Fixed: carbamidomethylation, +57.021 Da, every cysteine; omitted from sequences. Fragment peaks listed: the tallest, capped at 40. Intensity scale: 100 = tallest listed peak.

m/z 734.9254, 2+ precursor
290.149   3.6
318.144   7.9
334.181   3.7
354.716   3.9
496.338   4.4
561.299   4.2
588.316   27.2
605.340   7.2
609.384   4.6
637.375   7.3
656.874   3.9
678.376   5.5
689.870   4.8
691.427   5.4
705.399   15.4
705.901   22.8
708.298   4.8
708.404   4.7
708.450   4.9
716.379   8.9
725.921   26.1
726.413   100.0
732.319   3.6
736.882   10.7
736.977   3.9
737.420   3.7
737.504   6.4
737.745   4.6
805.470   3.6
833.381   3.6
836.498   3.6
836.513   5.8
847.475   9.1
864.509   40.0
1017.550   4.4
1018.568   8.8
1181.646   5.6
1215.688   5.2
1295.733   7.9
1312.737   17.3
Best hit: RPVVANVQPGYLR, high, 99%
Chemical formula: C66H109N21O17 | Calculated monoisotopic mass: 1467.8310 Da | Intensity explained: 69% | Backbone bonds with an ion: 7 of 12 | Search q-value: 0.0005
Fragment matches: 318.144 int PGY | 588.316 y5-NH3 | 605.340 y5 | 609.384 a6 | 637.375 b6 | 656.874 y12²⁺ | 716.379 y6-NH3 | 725.921 precursor-H2O²⁺ | 726.413 precursor-NH3²⁺ | 836.513 a8 | 847.475 b8-NH3 | 864.509 b8 | 1017.550 y9 | 1018.568 b10 | 1181.646 b11 | 1215.688 y11 | 1295.733 y12-NH3 | 1312.737 y12

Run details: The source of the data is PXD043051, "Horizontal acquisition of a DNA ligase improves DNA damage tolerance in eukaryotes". Sampled organism(s): Adineta vaga. The sample: material: whole animal soluble protein extract. For digestion, trypsin was used. The spectra were recorded on timsTOF Pro.